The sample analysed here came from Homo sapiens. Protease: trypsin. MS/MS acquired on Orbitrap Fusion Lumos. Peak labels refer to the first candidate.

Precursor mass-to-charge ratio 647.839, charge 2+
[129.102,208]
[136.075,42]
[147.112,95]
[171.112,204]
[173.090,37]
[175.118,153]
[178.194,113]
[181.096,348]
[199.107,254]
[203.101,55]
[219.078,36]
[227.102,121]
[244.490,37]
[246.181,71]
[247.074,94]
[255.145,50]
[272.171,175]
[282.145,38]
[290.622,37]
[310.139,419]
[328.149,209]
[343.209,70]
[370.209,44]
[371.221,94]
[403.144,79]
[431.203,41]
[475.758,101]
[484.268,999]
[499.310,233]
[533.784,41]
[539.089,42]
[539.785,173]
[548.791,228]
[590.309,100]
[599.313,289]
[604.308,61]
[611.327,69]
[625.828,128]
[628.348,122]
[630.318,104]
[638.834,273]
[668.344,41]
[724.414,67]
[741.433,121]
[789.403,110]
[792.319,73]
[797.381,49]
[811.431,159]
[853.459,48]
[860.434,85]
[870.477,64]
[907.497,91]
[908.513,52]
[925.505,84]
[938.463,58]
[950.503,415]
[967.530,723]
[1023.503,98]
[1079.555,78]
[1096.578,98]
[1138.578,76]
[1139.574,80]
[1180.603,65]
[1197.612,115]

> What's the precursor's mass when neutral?
Mass (neutral) 1293.663 Da, computed as (m/z − 1.00728) × 2.

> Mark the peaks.
175.118 y1
272.171 y2
499.310 y4
628.348 y5
741.433 y6
371.221 y6 2+
870.477 y7
967.530 y8
484.268 y8 2+
1096.578 y9
548.791 y9 2+
1197.612 y10
599.313 y10 2+
199.107 b2
328.149 b3
1023.503 b9
255.145 y2-NH3
611.327 y5-NH3
724.414 y6-NH3
853.459 y7-NH3
950.503 y8-NH3
475.758 y8-NH3 2+
1079.555 y9-NH3
539.785 y9-H2O 2+
1180.603 y10-NH3
590.309 y10-H2O 2+
181.096 b2-H2O
310.139 b3-H2O
171.112 a2
638.834 precursor-H2O 2+
227.102 int. EP

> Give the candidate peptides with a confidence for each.
PTEPEIEARPR (prob. 0.99)

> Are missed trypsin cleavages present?
None present.

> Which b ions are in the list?
b2, b3 and b9.

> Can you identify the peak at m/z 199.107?
For m/z 199.107, the assignment is b2: the first 2 residues (PT), charge 1+.